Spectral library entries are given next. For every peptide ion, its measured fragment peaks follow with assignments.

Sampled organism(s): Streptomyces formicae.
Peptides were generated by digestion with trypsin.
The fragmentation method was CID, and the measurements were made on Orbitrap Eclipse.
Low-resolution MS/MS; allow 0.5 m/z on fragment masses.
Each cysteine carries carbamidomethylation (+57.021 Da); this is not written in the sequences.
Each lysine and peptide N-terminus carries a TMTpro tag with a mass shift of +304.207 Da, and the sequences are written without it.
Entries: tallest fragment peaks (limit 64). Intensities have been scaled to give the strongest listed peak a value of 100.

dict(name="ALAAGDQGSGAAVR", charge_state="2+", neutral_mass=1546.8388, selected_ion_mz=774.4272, x=[305.21, 348.24, 376.23, 489.35, 494.86, 557.73, 560.40, 612.19, 617.29, 631.44, 688.42, 717.49, 721.76, 722.15, 727.28, 728.47, 738.65, 739.37, 742.23, 743.10, 744.50, 745.42, 746.44, 747.56, 748.40, 750.01, 750.40, 753.39, 754.99, 755.51, 756.48, 757.94, 762.23, 765.45, 765.98, 783.56, 792.51, 803.49, 804.42, 860.40, 917.44, 931.53, 988.48, 989.46, 1059.54, 1060.50, 1172.60, 1173.51, 1203.60, 1243.57, 1274.66, 1318.71, 1373.72, 1374.64, 1386.72, 1387.70, 1388.66, 1389.69, 1390.32, 1390.73, 1391.65, 1392.68, 1393.74, 1394.78], ab=[4, 7, 27, 25, 4, 5, 29, 12, 4, 20, 5, 3, 5, 4, 7, 12, 6, 5, 5, 5, 3, 100, 13, 6, 3, 4, 7, 6, 3, 4, 54, 3, 5, 20, 5, 4, 13, 85, 7, 5, 21, 7, 35, 5, 39, 5, 45, 9, 5, 7, 9, 10, 13, 4, 14, 41, 16, 17, 4, 51, 36, 34, 30, 4], assignment=["", "a1+", "b1+", "b2+", "y11++", "", "b3+ or y6+", "", "y7+", "b4+", "b5+", "", "", "", "", "y8-NH3+", "", "", "", "", "", "y8+", "y8+ M+1", "", "", "", "", "", "", "", "", "", "", "precursor-H2O++", "", "", "", "b6+", "b6+ M+1", "y9+", "y10+", "b7+", "y11+", "y11+ M+1", "y12+", "y12+ M+1", "y13+", "y13+ M+1", "b11+", "", "b12+", "", "b13+", "b13+ M+1", "", "", "", "", "", "", "", "", "", ""])
Posterior probability: 99%

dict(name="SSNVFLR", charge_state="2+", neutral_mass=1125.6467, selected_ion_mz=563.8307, x=[175.12, 271.20, 346.59, 392.17, 418.23, 420.21, 426.24, 451.32, 452.38, 458.22, 476.07, 481.17, 490.21, 502.79, 503.30, 511.24, 526.72, 534.38, 537.25, 540.88, 542.74, 546.18, 546.93, 548.29, 548.71, 550.45, 551.44, 554.35, 554.83, 555.34, 579.37, 593.23, 607.33, 607.78, 669.35, 692.35, 722.38, 722.87, 735.39, 764.81, 766.39, 782.46, 822.39, 839.50, 895.50, 897.47, 913.47, 924.51, 952.62, 953.54, 965.52, 966.50, 967.50, 968.55, 969.54, 970.56, 971.55, 972.53, 973.43, 995.43, 997.53, 998.48, 1001.57, 1005.55], ab=[13, 9, 4, 5, 10, 7, 4, 16, 5, 6, 4, 7, 5, 5, 41, 5, 3, 6, 4, 4, 14, 5, 21, 4, 5, 4, 8, 4, 40, 11, 4, 16, 4, 3, 10, 41, 3, 3, 11, 4, 7, 4, 6, 47, 6, 11, 6, 4, 57, 4, 16, 77, 21, 21, 78, 86, 100, 71, 3, 5, 7, 6, 4, 3], assignment=["y1+", "y2-NH3+", "", "b1+", "y3-NH3+", "", "", "a2+", "", "", "", "", "", "", "", "", "", "y4+", "", "", "", "", "", "", "", "", "", "", "precursor-H2O++", "", "", "b3+", "", "", "", "b4+", "", "", "y6+", "", "", "", "b5-NH3+", "b5+", "", "", "", "a6+", "b6+", "b6+ M+1", "", "", "", "", "", "", "", "", "", "", "", "", "", ""])
Posterior probability: 95%

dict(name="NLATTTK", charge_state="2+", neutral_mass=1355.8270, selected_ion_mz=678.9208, x=[230.12, 305.10, 419.22, 451.29, 504.29, 532.27, 533.14, 552.38, 564.23, 603.36, 604.30, 643.90, 647.90, 653.45, 654.30, 655.98, 656.94, 657.37, 660.93, 661.40, 669.92, 670.39, 670.91, 704.48, 705.30, 754.45, 755.54, 787.52, 805.50, 806.53, 825.51, 825.93, 826.36, 888.46, 906.49, 907.09, 907.67, 924.51, 938.62, 939.42, 1052.67, 1124.60, 1125.69, 1127.66, 1178.76, 1179.61, 1181.65, 1182.68, 1183.81, 1184.63, 1195.64, 1196.74, 1197.71, 1198.28, 1198.71, 1199.71, 1200.72, 1201.68, 1202.24, 1202.74, 1203.76, 1208.70, 1225.70, 1226.73], ab=[6, 3, 25, 24, 8, 31, 2, 24, 2, 41, 4, 3, 5, 29, 3, 2, 20, 2, 10, 3, 42, 44, 5, 19, 3, 49, 4, 5, 14, 2, 45, 4, 2, 5, 15, 2, 3, 2, 26, 4, 9, 3, 9, 24, 4, 4, 3, 3, 2, 5, 7, 100, 32, 2, 50, 46, 45, 36, 3, 76, 10, 2, 2, 2], assignment=["", "", "b1+", "y1+", "a2+", "b2+", "b2+ M+1", "y2+", "", "b3+", "b3+ M+1", "", "", "y3+", "y3+ M+1", "", "", "", "", "", "", "precursor-H2O++", "", "b4+", "b4+ M+1", "y4+", "y4+ M+1", "b5-H2O+", "b5+", "b5+ M+1", "y5+", "", "", "b6-H2O+", "b6+", "", "", "", "y6+", "", "", "", "", "", "", "", "", "", "", "", "", "", "", "", "", "", "", "", "", "", "", "", "", ""])
Posterior probability: 99%

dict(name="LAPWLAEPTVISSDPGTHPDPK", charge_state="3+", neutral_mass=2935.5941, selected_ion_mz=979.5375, x=[418.32, 489.32, 490.42, 548.40, 549.38, 576.77, 577.28, 577.88, 605.16, 760.51, 761.53, 772.47, 885.41, 886.40, 926.49, 926.91, 927.42, 935.87, 944.77, 945.29, 952.95, 956.53, 957.51, 958.57, 960.94, 961.59, 961.99, 1026.85, 1053.91, 1080.48, 1080.99, 1085.60, 1086.63, 1089.54, 1090.10, 1146.57, 1152.61, 1153.61, 1195.09, 1195.57, 1196.09, 1224.55, 1225.07, 1225.60, 1260.62, 1261.14, 1296.62, 1297.64, 1354.74, 1389.18, 1389.67, 1390.22, 1390.63, 1391.09, 1391.71, 1392.25, 1441.69, 1442.72, 1495.89, 1555.70, 1784.93, 1785.95, 1786.84, 1787.21], ab=[14, 23, 11, 100, 30, 75, 80, 8, 11, 47, 17, 12, 16, 8, 8, 24, 17, 10, 10, 11, 10, 12, 10, 10, 10, 10, 15, 9, 8, 17, 8, 48, 29, 25, 11, 9, 31, 26, 26, 70, 28, 12, 57, 21, 26, 8, 8, 8, 11, 27, 15, 9, 14, 14, 16, 10, 8, 9, 11, 10, 37, 62, 11, 10], assignment=["b1+", "b2+", "", "y2+", "y2+ M+1", "", "y8++", "", "", "y4+", "y4+ M+1", "b4+", "b5+", "b5+ M+1", "", "y15++", "", "", "", "", "", "b6+", "", "", "", "", "", "y17++", "", "", "", "b7+", "b7+ M+1", "b18++", "", "", "y8+", "y8+ M+1", "", "b20++", "", "", "y20++", "", "y21++", "", "", "", "y10+ or a10+", "", "", "", "", "", "", "", "y11+", "y11+ M+1", "b11+", "", "b14+", "", "", ""])
Posterior probability: 99%

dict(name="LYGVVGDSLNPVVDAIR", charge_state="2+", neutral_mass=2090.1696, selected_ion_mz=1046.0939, x=[359.19, 390.26, 418.26, 419.34, 474.24, 581.39, 638.38, 639.42, 709.46, 737.47, 738.45, 769.47, 770.45, 836.56, 837.55, 883.51, 884.40, 893.62, 894.40, 1008.54, 1009.58, 1011.35, 1015.67, 1018.79, 1019.64, 1028.34, 1028.88, 1037.64, 1083.64, 1084.62, 1085.56, 1095.51, 1208.66, 1209.69, 1255.62, 1256.66, 1257.55, 1322.71, 1323.73, 1354.74, 1355.70, 1356.55, 1454.84, 1510.88, 1511.80, 1512.76, 1519.79, 1587.85, 1618.91, 1673.85, 1674.89, 1675.89, 1732.87, 1733.95, 1862.89, 1918.01, 1930.99, 1931.93, 1933.06, 1933.95, 1935.01, 1936.04, 1937.03, 1937.96], ab=[22, 10, 39, 8, 15, 24, 31, 10, 10, 52, 30, 26, 18, 58, 41, 13, 12, 9, 8, 73, 64, 15, 10, 8, 9, 11, 23, 9, 78, 87, 10, 7, 11, 14, 39, 84, 9, 30, 48, 35, 84, 8, 15, 15, 65, 7, 8, 7, 11, 13, 100, 14, 10, 37, 13, 14, 8, 35, 12, 15, 47, 39, 52, 30], assignment=["y3+", "a1+", "b1+", "b1+ M+1", "y4+", "b2+", "b3+", "b3+ M+1", "a4+", "b4+", "b4+ M+1", "y7+", "", "b5+", "", "y8+", "", "b6+", "", "b7+", "", "", "", "", "", "", "", "", "y10+", "", "", "b8+", "b9+", "", "y12+", "", "", "b10+", "", "y13+", "", "", "", "y15+", "", "", "", "", "", "y16+", "", "", "b14+", "", "", "", "", "", "", "", "", "", "", ""])
Posterior probability: 99%